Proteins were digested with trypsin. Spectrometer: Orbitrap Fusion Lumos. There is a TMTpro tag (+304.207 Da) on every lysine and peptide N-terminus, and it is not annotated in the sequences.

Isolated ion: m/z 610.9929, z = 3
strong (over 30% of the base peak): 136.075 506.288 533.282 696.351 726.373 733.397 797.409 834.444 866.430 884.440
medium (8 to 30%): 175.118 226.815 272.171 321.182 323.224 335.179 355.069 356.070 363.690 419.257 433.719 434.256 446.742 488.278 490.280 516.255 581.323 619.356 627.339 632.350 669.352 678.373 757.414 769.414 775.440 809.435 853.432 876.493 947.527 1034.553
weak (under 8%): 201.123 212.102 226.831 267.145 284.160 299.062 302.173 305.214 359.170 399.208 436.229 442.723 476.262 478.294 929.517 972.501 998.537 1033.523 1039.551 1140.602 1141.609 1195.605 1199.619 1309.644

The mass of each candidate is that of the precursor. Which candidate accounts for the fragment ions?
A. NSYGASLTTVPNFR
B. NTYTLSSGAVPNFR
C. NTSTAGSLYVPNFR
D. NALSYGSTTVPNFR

NSYGASLTTVPNFR, choice A. Looking at matched b and y ions, we get 16 for A, 7 for B, 7 for C and 9 for D.

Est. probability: 99%
Marked peaks: {"Y immonium": 136.08, "y(1)": 175.12, "SL internal": 201.12, "PN internal": 212.10, "y(4)++": 267.15, "SLT-H2O internal": 284.16, "SLT internal": 302.17, "tag ion": 305.21, "PNF internal": 359.17, "b(1)": 419.26, "y(3)": 436.23, "a(2)": 478.29, "b(2)-H2O": 488.28, "b(2)": 506.29, "y(4)-NH3": 516.26, "y(4)": 533.28, "y(5)": 632.35, "b(3)": 669.35, "b(4)": 726.37, "y(6)": 733.40, "a(5)": 769.41, "b(5)": 797.41, "y(7)": 834.44, "b(6)-H2O": 866.43, "b(6)": 884.44, "y(8)-H2O": 929.52, "y(8)": 947.53, "y(9)": 1034.55, "b(9)": 1199.62}